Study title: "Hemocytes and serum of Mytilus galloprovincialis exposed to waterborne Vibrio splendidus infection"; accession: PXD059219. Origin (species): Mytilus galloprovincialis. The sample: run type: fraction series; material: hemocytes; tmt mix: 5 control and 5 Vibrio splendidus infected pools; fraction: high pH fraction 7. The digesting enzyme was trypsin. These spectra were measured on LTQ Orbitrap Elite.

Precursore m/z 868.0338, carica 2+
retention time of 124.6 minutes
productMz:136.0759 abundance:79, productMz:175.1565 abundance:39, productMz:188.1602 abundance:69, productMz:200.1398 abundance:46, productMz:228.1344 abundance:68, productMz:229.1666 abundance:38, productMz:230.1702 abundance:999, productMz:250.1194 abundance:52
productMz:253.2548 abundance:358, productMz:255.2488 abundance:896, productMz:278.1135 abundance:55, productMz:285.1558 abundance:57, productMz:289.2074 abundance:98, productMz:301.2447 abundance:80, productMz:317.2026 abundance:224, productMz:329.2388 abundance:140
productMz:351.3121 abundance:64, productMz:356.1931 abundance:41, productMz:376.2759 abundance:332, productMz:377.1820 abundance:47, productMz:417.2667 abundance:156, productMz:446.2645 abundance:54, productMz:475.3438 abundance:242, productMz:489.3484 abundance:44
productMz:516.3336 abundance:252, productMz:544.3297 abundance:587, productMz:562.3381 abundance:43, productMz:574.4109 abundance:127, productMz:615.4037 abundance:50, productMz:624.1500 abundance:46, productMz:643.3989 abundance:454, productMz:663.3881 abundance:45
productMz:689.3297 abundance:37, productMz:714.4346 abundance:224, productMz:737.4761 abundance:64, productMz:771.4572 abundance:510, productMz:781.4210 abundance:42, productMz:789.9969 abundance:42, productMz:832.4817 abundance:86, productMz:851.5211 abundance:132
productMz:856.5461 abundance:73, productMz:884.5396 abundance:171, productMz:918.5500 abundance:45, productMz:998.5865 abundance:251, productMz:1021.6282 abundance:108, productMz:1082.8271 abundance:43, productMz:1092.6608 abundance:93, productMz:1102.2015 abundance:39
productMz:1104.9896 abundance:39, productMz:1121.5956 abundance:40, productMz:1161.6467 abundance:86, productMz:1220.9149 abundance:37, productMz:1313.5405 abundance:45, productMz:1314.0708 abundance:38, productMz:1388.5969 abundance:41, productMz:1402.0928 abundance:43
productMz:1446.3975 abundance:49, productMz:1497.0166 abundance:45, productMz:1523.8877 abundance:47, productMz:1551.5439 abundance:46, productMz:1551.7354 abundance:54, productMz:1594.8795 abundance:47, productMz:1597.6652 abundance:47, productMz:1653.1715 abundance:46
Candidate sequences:
- (tmt)-SQVVAGINYVVK(tmt): 99%
Share of listed intensity explained: 66%
Bond coverage: 10 of 11
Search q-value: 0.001
Source protein: Cystatin domain-containing protein (MGAL_10B032146, A0A8B6CUI6)
Species: Mytilus galloprovincialis
Neutral mass: 1734.053 Da
Order not fixed by the main ion series: Q2-V3
Fragment annotation:
  376.2759 y1
  475.3438 y2
  574.4109 y3
  737.4761 y4
  851.5211 y5
  1021.6282 y7
  1092.6608 y8
  317.2026 b1
  544.3297 b3
  643.3989 b4
  714.4346 b5
  771.4572 b6
  884.5396 b7
  998.5865 b8
  1161.6467 b9
  289.2074 a1
  417.2667 a2
  516.3336 a3
  615.4037 a4
  856.5461 a7
  200.1398 int(QV-CO)
  228.1344 int(QV)
  250.1194 int(NY-CO)
  278.1135 int(NY)
  285.1558 int(GIN)
  356.1931 int(AGIN)
  377.1820 int(NYV)
  136.0759 immonium Y
  230.1702 tag ion